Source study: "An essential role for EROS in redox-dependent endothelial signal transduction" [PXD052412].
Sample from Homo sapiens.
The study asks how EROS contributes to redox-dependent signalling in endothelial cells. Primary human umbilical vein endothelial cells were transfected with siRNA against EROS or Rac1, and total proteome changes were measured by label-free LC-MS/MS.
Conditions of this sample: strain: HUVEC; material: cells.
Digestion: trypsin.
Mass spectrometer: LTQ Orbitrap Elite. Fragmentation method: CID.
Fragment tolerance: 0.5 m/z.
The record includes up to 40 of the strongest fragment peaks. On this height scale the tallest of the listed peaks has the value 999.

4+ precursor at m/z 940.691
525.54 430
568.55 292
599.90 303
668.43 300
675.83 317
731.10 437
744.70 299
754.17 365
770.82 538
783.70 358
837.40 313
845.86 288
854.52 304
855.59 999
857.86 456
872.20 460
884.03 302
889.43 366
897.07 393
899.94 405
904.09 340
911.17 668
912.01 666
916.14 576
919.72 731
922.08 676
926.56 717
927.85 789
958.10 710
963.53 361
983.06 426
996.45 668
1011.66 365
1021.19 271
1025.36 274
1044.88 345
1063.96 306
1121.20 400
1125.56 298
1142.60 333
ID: GTPPDMPVFTEQMQIQQEQLDSVMDWLTNQPR, 60%
Observed mass: 3758.735 Da
Peak labels:
- b10-18, 1025.36
- y17(2+), 1044.88